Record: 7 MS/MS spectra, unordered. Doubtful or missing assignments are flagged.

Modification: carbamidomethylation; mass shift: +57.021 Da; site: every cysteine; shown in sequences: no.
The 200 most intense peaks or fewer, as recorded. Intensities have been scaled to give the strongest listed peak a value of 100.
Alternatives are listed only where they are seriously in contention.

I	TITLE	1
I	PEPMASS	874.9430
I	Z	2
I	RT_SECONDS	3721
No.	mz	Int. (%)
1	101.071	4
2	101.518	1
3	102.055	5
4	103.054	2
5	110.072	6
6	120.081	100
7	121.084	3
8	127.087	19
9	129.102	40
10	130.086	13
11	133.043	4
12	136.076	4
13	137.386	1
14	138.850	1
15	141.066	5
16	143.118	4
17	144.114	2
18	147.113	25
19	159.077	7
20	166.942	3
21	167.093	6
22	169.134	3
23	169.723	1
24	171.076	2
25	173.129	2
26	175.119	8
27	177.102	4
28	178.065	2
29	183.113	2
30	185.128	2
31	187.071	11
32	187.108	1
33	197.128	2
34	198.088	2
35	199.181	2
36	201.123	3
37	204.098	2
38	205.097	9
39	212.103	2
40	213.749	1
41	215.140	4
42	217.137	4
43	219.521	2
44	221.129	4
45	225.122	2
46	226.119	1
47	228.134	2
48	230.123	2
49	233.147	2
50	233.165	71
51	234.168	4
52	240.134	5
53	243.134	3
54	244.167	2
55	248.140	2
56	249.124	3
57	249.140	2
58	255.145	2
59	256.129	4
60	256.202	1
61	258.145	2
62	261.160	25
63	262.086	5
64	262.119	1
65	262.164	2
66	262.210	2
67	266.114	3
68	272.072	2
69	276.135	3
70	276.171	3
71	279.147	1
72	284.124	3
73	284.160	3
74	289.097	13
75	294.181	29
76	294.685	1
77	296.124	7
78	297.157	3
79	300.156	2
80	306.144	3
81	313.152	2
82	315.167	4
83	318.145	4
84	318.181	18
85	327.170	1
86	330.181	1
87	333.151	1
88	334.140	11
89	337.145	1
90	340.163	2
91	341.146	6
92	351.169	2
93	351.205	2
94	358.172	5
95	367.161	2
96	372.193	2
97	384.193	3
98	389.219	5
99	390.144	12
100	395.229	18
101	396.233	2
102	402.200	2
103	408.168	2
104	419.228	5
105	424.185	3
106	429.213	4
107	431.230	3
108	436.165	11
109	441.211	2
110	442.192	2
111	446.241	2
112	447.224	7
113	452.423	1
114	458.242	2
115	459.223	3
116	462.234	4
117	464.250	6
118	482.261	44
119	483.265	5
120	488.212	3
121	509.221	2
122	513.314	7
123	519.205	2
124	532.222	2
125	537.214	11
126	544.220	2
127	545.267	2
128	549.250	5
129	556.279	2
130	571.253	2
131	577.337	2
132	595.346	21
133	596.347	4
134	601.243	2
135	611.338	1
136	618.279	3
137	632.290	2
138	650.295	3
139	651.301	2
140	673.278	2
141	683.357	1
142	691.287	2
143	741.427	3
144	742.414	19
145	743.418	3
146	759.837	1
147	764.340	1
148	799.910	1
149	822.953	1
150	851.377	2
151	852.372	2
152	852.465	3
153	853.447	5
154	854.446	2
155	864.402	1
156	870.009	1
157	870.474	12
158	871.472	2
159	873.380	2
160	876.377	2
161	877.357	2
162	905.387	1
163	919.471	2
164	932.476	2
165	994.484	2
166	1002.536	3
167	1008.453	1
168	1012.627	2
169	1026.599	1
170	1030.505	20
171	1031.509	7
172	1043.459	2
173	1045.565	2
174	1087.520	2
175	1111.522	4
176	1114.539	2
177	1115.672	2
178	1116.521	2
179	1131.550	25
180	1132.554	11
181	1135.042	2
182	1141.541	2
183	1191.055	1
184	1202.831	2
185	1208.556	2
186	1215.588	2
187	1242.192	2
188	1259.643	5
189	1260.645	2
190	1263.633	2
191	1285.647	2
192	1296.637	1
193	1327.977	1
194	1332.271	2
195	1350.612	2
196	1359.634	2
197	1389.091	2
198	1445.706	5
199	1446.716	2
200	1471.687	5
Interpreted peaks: 101.07 is imm(Q), 102.06 is imm(E), 120.08 is imm(F), 121.08 is imm(F)+i, 129.10 is y_1-18, 130.09 is y_1-17, 133.04 is imm(C(cam)), 147.11 is y_1, 159.08 is internal-GE-28, 173.13 is internal-LS-28, 177.10 is internal-FG-28, 183.11 is internal-LS-18, 187.07 is internal-GE, 201.12 is internal-LS, 205.10 is internal-FG, 221.13 is internal-TF-28, 233.17 is a_2, 234.17 is a_2+i, 248.14 is internal-QF-28, 249.12 is internal-TF, 261.16 is b_2, 262.09 is internal-TC, 262.16 is b_2+i, 276.14 is internal-QF, 276.17 is y_2-18, 289.10 is internal-CQ, 294.18 is y_2, 318.18 is b_3, 334.14 is internal-FGE, 340.16 is internal-GEK[Carbamyl]-18, 358.17 is internal-GEK[Carbamyl], 389.22 is internal-QFL, 390.14 is internal-TCQ, 395.23 is y_3, 396.23 is y_3+i, 402.20 is internal-EK[Carbamyl]T, 419.23 is a_4, 429.21 is b_4-18, 436.17 is internal-CQF, 447.22 is b_4, 459.22 is internal-GEK[Carbamyl]T, 464.25 is y_4-18, 482.26 is y_4, 483.27 is y_4+i, 537.21 is internal-TCQF, 549.25 is internal-CQFL, 577.34 is y_5-18, 595.35 is y_5, 596.35 is y_5+i, 742.41 is y_6, 743.42 is y_6+i, 852.47 is y_7-18, 853.45 is y_7-17, 854.45 is y_7-17+i, 870.47 is y_7, 871.47 is y_7+i, 1030.51 is y_8, 1031.51 is y_8+i, 1131.55 is y_9, 1132.55 is y_9+i, 1471.69 is y_12-17
Proposed peptides:
  LFGEK[Carbamyl]TCQFLSTFK | likely
  [Carbamyl]-LFGEKTCQFLSTFK | long shot
From protein: Serpin B9 (SERPINB9, P50453)

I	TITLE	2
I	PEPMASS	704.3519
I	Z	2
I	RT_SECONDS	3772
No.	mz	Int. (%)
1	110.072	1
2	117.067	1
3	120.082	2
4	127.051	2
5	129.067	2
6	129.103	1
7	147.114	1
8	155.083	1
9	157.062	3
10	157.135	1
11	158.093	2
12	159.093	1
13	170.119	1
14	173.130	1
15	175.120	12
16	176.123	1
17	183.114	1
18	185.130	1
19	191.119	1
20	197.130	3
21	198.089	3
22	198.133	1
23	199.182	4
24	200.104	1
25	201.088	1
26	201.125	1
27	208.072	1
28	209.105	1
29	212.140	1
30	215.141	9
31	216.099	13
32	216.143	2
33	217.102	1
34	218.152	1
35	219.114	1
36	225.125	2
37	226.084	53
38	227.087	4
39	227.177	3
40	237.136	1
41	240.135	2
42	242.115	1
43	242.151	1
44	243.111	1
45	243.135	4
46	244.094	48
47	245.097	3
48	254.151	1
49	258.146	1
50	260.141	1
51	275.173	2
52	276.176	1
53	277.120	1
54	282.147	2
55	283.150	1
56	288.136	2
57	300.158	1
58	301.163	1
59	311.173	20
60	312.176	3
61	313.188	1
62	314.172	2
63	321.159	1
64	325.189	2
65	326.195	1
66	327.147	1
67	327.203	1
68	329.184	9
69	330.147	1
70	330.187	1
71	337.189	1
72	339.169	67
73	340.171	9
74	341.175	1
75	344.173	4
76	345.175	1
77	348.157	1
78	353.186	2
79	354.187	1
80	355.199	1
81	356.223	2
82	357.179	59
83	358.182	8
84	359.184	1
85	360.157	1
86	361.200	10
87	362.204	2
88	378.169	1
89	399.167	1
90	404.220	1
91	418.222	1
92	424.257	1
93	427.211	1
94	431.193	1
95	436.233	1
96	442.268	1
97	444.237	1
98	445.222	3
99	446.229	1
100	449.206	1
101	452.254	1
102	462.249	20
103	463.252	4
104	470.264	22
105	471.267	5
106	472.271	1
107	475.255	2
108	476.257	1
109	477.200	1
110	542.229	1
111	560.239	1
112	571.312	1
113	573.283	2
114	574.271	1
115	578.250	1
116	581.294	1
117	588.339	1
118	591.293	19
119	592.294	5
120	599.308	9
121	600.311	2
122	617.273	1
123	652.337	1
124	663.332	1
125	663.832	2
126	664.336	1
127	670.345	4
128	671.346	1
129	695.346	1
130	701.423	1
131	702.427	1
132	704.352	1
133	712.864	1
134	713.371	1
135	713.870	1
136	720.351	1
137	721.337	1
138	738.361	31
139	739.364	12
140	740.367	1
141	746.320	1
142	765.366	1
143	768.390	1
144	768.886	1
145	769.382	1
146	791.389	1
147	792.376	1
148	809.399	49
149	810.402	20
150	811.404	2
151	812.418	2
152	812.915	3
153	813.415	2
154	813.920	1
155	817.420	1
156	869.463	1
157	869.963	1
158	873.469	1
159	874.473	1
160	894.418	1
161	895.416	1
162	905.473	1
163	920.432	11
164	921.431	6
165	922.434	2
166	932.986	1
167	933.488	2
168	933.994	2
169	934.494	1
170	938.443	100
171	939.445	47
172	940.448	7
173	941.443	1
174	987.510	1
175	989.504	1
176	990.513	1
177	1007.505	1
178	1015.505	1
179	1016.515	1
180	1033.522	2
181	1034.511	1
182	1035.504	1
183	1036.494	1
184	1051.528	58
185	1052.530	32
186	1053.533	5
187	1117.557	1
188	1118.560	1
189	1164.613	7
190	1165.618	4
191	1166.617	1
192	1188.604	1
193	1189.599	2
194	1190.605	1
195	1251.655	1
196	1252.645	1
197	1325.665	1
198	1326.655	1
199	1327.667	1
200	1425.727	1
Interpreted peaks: 120.08 is imm(F), 129.07 is a_2, 157.06 is b_2, 158.09 is y_1-17, 159.09 is imm(W), 173.13 is internal-SL-28, 175.12 is y_1, 176.12 is y_1+i, 183.11 is internal-SL-18, 191.12 is internal-AF-28, 199.18 is internal-LI-28, 201.09 is internal-EA, 201.13 is internal-SL, 215.14 is internal-IE-28, 216.10 is a_3, 216.14 is internal-IE-28+i, 217.10 is a_3+i, 219.11 is internal-AF, 225.13 is internal-IE-18, 226.08 is b_3-18, 227.09 is b_3-18+i, 227.18 is internal-LI, 240.14 is internal-GSL-18, 243.14 is internal-IE, 244.09 is b_3, 245.10 is b_3+i, 258.15 is internal-GSL, 260.14 is internal-TW-28, 277.12 is internal-FE, 288.14 is internal-TW, 314.17 is internal-IEA, 329.18 is a_4, 330.15 is internal-EAF-18, 330.19 is a_4+i, 339.17 is b_4-18, 340.17 is b_4-18+i, 341.18 is b_4-18+2i, 344.17 is y_2-17, 345.18 is y_2-17+i, 348.16 is internal-EAF, 356.22 is internal-LIE, 357.18 is b_4, 358.18 is b_4+i, 359.18 is b_4+2i, 360.16 is internal-FET-18, 361.20 is y_2, 362.20 is y_2+i, 378.17 is internal-FET, 442.27 is a_5, 444.24 is y_3-18, 445.22 is y_3-17, 446.23 is y_3-17+i, 449.21 is internal-AFET, 452.25 is b_5-18, 462.25 is y_3, 463.25 is y_3+i, 470.26 is b_5, 471.27 is b_5+i, 472.27 is b_5+2i, 477.20 is internal-EAFE, 571.31 is a_6, 573.28 is y_4-18, 574.27 is y_4-17, 581.29 is b_6-18, 591.29 is y_4, 592.29 is y_4+i, 599.31 is b_6, 600.31 is b_6+i, 652.34 is b_7-18, 670.35 is b_7, 671.35 is b_7+i, 695.35 is prec-18^2, 704.35 is prec^2, 720.35 is y_5-18, 721.34 is y_5-17, 738.36 is y_5, 739.36 is y_5+i, 740.37 is y_5+2i, 791.39 is y_6-18, 792.38 is y_6-17, 809.40 is y_6, 810.40 is y_6+i, 811.40 is y_6+2i, 817.42 is b_8, 920.43 is y_7-18, 921.43 is y_7-18+i, 922.43 is y_7-18+2i, 938.44 is y_7, 939.45 is y_7+i, 940.45 is y_7+2i, 941.44 is y_7+3i, 1033.52 is y_8-18, 1051.53 is y_8, 1052.53 is y_8+i, 1053.53 is y_8+2i, 1164.61 is y_9, 1165.62 is y_9+i, 1166.62 is y_9+2i, 1251.66 is y_10
Proposed peptides:
  [Acetyl]-GGSLIEAFETWR | near certain
Mass error: +4.4 ppm; From protein: Dihydropyrimidinase (DPYS, Q14117)

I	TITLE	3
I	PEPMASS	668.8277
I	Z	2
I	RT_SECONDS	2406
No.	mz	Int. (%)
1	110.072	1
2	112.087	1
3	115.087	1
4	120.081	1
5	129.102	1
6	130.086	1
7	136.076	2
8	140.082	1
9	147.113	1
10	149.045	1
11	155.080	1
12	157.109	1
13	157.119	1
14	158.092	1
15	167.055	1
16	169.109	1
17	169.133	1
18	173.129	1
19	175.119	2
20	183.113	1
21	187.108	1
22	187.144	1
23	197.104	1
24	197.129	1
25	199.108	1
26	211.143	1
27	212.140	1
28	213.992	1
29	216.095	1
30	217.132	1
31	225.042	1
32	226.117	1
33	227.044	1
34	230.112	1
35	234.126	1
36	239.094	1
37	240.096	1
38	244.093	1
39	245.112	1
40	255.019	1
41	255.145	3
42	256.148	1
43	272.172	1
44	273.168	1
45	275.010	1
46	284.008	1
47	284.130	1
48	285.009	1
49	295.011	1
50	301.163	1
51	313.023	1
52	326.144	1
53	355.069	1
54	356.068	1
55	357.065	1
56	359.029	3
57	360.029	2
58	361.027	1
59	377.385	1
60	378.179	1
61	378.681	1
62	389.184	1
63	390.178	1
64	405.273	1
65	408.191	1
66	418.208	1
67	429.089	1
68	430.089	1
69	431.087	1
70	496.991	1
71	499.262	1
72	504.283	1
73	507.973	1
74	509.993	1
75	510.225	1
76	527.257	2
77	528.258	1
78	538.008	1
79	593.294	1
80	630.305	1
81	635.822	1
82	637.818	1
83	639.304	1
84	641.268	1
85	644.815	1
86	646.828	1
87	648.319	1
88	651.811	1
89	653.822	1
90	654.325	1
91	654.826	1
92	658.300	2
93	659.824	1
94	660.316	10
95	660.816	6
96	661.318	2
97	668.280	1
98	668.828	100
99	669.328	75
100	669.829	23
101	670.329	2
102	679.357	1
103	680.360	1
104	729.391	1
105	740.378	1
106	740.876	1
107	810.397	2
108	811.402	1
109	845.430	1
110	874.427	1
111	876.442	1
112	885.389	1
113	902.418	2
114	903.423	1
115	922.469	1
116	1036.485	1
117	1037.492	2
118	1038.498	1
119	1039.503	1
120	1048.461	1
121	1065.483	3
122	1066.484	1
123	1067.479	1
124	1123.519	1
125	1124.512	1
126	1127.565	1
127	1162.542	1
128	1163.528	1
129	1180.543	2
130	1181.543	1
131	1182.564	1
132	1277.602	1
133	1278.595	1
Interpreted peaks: 112.09 is imm(R-17), 120.08 is imm(F), 136.08 is imm(Y), 157.11 is y_1-18, 158.09 is y_1-17, 175.12 is y_1, 197.10 is b_2-17, 255.15 is y_2-17, 256.15 is y_2-17+i, 272.17 is y_2, 273.17 is a_3, 301.16 is b_3, 378.18 is b_7^2, 378.68 is b_7^2+i, 408.19 is internal-PFY, 418.21 is y_3-17, 499.26 is a_5, 510.23 is b_5-17, 527.26 is b_5, 528.26 is b_5+i, 630.31 is a_6, 641.27 is b_6-17, 658.30 is b_6, 659.82 is prec-18^2, 660.32 is prec-17^2, 660.82 is prec-17^2+i, 661.32 is prec-17^2+2i, 668.83 is prec^2, 669.33 is prec^2+i, 669.83 is prec^2+2i, 670.33 is prec^2+3i, 679.36 is y_5, 680.36 is y_5+i, 810.40 is y_6, 811.40 is y_6+i, 874.43 is a_8, 885.39 is b_8-17, 902.42 is b_8, 903.42 is b_8+i, 1036.49 is y_8, 1037.49 is a_9, 1038.50 is a_9+i, 1039.50 is a_9+2i, 1048.46 is b_9-17, 1065.48 is b_9, 1066.48 is b_9+i, 1067.48 is b_9+2i, 1123.52 is y_9, 1162.54 is b_10, 1163.53 is y_10-17, 1180.54 is y_10, 1181.54 is y_10+i
Proposed peptides:
  RGSPEMPFYPR | near certain
Mass error: +1.1 ppm; From protein: PR domain zinc finger protein 1 (PRDM1, O75626)

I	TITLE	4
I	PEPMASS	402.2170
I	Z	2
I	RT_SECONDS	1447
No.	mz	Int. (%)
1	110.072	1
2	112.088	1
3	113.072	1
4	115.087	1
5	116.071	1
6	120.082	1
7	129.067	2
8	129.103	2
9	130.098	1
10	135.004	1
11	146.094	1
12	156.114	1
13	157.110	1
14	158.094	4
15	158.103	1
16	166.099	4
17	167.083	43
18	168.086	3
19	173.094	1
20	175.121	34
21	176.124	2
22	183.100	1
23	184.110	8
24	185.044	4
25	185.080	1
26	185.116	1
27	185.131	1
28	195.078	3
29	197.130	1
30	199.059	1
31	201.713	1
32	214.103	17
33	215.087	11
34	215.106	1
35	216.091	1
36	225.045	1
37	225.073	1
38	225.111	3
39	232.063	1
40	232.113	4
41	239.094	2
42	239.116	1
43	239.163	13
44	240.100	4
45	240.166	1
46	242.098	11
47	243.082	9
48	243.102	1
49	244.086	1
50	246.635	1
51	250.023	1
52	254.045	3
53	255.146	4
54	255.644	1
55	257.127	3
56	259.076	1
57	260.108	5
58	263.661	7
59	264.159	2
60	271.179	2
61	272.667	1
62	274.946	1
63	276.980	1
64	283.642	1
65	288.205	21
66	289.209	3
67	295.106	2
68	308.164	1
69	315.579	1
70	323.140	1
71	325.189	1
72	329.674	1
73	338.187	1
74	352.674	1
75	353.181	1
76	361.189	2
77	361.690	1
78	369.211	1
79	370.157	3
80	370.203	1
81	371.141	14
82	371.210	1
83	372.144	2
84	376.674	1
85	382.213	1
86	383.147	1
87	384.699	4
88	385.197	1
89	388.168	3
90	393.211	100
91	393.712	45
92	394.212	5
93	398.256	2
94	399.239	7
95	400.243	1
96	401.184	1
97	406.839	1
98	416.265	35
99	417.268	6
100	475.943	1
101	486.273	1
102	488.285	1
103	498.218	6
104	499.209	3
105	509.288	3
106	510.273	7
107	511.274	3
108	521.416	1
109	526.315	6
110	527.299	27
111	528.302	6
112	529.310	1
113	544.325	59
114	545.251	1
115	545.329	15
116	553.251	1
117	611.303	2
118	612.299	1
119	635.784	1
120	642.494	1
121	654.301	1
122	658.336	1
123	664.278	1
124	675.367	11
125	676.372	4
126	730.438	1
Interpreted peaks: 112.09 is imm(R-17), 157.11 is y_1-18, 158.09 is y_1-17, 175.12 is y_1, 176.12 is y_1+i, 232.11 is a_2, 242.10 is b_2-18, 243.08 is b_2-17, 243.10 is b_2-18+i, 244.09 is b_2-17+i, 257.13 is internal-QQ, 260.11 is b_2, 271.18 is y_2-17, 272.67 is y_4^2, 288.21 is y_2, 289.21 is y_2+i, 329.67 is y_5-17^2, 338.19 is y_5^2, 370.16 is b_3-18, 371.14 is b_3-17, 372.14 is b_3-17+i, 388.17 is b_3, 393.21 is prec-18^2, 393.71 is prec-18^2+i, 394.21 is prec-18^2+2i, 398.26 is y_3-18, 399.24 is y_3-17, 400.24 is y_3-17+i, 416.27 is y_3, 417.27 is y_3+i, 498.22 is b_4-18, 526.32 is y_4-18, 527.30 is y_4-17, 528.30 is y_4-17+i, 529.31 is y_4-17+2i, 544.33 is y_4, 545.33 is y_4+i, 611.30 is b_5-18, 658.34 is y_5-17, 675.37 is y_5, 676.37 is y_5+i
Proposed peptides:
  QMQQIR | near certain
Mass error: +9.3 ppm

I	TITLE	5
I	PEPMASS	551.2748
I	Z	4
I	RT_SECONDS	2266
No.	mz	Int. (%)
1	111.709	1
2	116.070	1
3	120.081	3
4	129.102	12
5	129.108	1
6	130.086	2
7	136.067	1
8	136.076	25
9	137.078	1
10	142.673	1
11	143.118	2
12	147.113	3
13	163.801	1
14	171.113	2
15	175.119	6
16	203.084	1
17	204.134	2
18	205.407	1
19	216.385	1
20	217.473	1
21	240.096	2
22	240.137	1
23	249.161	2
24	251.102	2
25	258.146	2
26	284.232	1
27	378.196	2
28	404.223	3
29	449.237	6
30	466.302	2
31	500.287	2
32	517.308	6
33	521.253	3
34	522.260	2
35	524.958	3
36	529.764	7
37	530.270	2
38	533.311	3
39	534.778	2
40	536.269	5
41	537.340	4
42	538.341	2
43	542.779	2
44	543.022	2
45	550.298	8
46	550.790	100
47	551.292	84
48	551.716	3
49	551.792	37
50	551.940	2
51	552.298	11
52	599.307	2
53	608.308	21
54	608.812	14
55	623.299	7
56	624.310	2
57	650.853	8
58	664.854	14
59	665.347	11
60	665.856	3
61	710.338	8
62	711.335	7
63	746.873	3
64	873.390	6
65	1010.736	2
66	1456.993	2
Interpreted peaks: 120.08 is imm(F), 129.10 is y_1-18, 130.09 is y_1-17, 136.08 is imm(Y), 137.08 is imm(Y)+i, 143.12 is internal-GL-28, 147.11 is y_1, 171.11 is internal-GL, 204.13 is y_2, 240.14 is b_2-18, 251.10 is internal-YS, 258.15 is b_2, 378.20 is y_4, 449.24 is y_5, 536.27 is y_6, 599.31 is b_11-18^2, 608.31 is b_11^2, 608.81 is b_11^2+i, 623.30 is y_7, 664.85 is b_12^2, 710.34 is y_8, 873.39 is y_9
Proposed peptides:
  KEDLFGRPSQGLYSSSASSGK picked at isotope +1 | very likely
From protein: E3 ubiquitin-protein ligase UBR5 (UBR5, O95071)

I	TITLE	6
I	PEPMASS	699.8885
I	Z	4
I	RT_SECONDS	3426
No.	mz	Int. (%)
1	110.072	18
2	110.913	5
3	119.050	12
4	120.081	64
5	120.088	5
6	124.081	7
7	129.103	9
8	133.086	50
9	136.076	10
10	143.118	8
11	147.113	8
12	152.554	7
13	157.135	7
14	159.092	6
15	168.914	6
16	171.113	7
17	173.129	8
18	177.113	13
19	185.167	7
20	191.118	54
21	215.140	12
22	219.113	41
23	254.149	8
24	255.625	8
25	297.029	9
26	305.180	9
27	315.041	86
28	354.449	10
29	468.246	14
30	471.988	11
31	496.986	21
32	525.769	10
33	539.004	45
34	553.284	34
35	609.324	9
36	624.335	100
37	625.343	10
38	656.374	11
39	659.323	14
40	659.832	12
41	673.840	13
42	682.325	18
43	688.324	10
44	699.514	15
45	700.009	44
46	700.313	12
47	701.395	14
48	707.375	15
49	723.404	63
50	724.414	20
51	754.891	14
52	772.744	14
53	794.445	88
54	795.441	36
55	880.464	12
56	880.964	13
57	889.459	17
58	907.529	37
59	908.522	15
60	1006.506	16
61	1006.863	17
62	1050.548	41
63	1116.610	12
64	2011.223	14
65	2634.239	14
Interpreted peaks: 120.08 is imm(F), 129.10 is y_1-18, 136.08 is imm(Y), 143.12 is internal-VA-28, 147.11 is y_1, 159.09 is imm(W), 171.11 is internal-VA, 191.12 is a_2, 215.14 is internal-LT, 219.11 is b_2, 305.18 is y_3, 468.25 is y_4, 624.34 is y_6, 625.34 is y_6+i, 659.32 is b_12-18^2, 723.40 is y_7, 794.45 is y_8, 907.53 is y_9
Proposed peptides:
  AFVTDWDKVTATVAGLTLLAVGVYSAK | very likely
Mass error: +5.0 ppm; From protein: ATPase family AAA domain-containing protein 3A (ATAD3A, Q9NVI7)

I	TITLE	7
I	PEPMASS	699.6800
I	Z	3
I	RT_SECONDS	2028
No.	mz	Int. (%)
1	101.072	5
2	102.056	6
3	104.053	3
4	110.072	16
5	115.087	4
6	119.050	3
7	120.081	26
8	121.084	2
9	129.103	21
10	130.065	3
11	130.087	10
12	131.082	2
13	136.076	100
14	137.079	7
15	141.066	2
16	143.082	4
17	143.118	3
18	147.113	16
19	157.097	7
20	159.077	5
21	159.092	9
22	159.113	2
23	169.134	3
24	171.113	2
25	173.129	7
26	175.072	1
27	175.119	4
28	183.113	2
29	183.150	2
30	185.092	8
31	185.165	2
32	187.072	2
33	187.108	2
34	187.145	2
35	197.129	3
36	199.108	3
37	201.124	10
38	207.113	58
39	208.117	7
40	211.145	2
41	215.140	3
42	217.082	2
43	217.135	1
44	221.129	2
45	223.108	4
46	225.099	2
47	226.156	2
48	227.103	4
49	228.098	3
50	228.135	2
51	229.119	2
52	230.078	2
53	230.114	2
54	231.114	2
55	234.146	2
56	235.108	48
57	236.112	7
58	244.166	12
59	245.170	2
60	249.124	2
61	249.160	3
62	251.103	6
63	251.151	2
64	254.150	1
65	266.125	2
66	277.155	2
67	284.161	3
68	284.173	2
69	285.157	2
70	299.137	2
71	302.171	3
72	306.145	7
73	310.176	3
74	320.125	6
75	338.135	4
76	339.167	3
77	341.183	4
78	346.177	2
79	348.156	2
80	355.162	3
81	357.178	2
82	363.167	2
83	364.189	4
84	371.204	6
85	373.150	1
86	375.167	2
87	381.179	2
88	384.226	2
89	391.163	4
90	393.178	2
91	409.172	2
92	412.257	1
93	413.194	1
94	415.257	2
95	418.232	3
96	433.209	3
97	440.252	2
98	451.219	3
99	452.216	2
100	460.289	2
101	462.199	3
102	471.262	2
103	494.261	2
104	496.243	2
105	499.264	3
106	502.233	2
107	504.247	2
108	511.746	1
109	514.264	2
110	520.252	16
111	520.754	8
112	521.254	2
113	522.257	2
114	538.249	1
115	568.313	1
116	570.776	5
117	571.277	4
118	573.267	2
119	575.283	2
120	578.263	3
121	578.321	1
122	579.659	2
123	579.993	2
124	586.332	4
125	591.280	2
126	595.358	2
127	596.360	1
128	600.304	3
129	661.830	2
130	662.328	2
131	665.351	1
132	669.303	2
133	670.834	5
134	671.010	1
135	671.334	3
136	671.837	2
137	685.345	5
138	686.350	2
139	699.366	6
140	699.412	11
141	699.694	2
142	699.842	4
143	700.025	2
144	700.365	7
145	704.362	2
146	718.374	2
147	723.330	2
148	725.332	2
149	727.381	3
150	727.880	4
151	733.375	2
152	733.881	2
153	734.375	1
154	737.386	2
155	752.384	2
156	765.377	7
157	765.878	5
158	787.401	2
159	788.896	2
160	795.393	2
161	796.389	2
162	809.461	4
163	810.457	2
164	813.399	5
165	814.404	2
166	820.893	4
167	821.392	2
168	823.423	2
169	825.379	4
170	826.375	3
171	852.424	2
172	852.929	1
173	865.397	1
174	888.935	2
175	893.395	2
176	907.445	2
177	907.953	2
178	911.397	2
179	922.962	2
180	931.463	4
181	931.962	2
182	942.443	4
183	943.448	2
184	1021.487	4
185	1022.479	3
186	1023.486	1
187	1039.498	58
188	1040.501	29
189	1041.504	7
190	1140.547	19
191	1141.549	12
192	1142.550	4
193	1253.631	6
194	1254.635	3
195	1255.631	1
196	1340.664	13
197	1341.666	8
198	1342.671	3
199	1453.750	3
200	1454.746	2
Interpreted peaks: 102.06 is imm(E), 110.07 is imm(H), 115.09 is internal-AA-28, 129.10 is y_1-18, 130.09 is y_1-17, 131.08 is internal-AS-28, 136.08 is imm(Y), 137.08 is imm(Y)+i, 141.07 is internal-AS-18, 143.08 is internal-AA, 147.11 is y_1, 159.08 is internal-AS, 159.09 is imm(W), 171.11 is internal-TP-28, 173.13 is internal-LS-28, 175.07 is internal-SS, 183.11 is internal-LS-18, 187.15 is internal-LT-28, 197.13 is internal-LT-18, 199.11 is internal-TP, 201.12 is internal-LS, 207.11 is a_2, 208.12 is a_2+i, 215.14 is internal-LT, 223.11 is internal-SY-28, 225.10 is internal-SH, 227.10 is internal-PE, 230.11 is internal-AAS, 235.11 is b_2, 236.11 is b_2+i, 249.16 is internal-YL-28, 251.10 is internal-SY, 277.16 is internal-YL, 284.16 is internal-SLT-18, 284.17 is y_2, 302.17 is internal-SLT, 306.15 is b_3, 320.13 is internal-SSY-18, 338.14 is internal-SSY, 346.18 is internal-SYL-18, 364.19 is internal-SYL, 371.20 is y_3, 375.17 is b_4-18, 393.18 is b_4, 409.17 is internal-ASSY, 415.26 is internal-LSLT, 451.22 is internal-SSYL, 462.20 is b_5-18, 573.27 is internal-EQ[Deamidated]WK, 727.88 is y_12^2, 825.38 is b_8-18, 826.38 is b_8-18+i, 907.45 is b_16^2, 907.95 is b_16^2+i, 922.96 is y_16-18^2
Proposed peptides:
  YAASSYLSLTPEQ[Deamidated]WKSHK | likely
  YAASSYLSLTPEQWKSHK picked at isotope +1 | long shot
From protein: Immunoglobulin lambda constant 3 (IGLC3, P0DOY3)

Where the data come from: The biological material was derived from Homo sapiens. Protein digestion was performed with trypsin. MS2 fragmentation method: HCD.